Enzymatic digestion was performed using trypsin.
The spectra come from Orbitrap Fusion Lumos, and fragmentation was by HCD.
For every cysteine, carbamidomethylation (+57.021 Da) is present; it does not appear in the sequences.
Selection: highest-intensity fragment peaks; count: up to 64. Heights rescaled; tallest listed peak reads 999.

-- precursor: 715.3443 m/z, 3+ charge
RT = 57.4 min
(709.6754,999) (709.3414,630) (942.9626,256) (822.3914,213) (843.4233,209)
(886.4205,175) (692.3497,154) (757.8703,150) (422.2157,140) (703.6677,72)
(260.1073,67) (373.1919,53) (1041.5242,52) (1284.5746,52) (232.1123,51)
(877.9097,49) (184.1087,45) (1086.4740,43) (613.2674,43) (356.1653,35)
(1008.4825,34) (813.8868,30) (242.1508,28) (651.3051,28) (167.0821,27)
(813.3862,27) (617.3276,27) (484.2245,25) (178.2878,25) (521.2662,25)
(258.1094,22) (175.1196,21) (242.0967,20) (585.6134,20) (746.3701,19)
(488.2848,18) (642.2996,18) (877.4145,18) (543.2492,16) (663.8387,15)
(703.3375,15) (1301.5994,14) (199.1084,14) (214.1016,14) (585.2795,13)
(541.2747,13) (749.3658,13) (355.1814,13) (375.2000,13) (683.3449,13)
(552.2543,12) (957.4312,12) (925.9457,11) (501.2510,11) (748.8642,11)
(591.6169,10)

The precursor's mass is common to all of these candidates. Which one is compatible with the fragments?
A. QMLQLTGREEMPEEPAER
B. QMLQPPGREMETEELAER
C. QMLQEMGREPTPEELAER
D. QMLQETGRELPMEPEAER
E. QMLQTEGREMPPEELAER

(C)
Ion types: b and y; matched: 9 for A, 12 for B, 22 for C, 10 for D and 16 for E.

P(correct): 0.99
Annotation: y1 +R at 175.1196, y3 +AE at 375.2000, y4 +L at 488.2848, y5 +E at 617.3276, y6 +E at 746.3701, y7 +P at 843.4233, y7++ at 422.2157, y9 +PT at 1041.5242, y9++ at 521.2662, y11++ +RE at 663.8387, y12++ +G at 692.3497, y13++ +M at 757.8703, y14++ +E at 822.3914, y15++ +Q at 886.4205, y16++ +L at 942.9626, y17++ +M at 1008.4825, b2 +QM at 260.1073, b3 +L at 373.1919, b4 +Q at 501.2510, b9++ at 552.2543, b11 +PT at 1301.5994, b11++ at 651.3051, y12-H2O++ at 683.3449, y13-H2O++ at 748.8642, y14-H2O++ at 813.3862, y15-H2O++ at 877.4145, y15-NH3++ at 877.9097, b2-H2O at 242.0967, b3-H2O at 355.1814, b3-NH3 at 356.1653, b4-NH3 at 484.2245, b5-NH3 at 613.2674, b8-NH3 at 957.4312, b9-NH3 at 1086.4740, b9-H2O++ at 543.2492, b11-NH3 at 1284.5746, b11-H2O++ at 642.2996, a2 at 232.1123, p-H2O+++ at 709.3414, p-NH3+++ at 709.6754, internal-PT at 199.1084, internal-LQ at 242.1508, internal-QE at 258.1094, y13-H2O++ M+1 at 749.3658, y14-H2O++ M+1 at 813.8868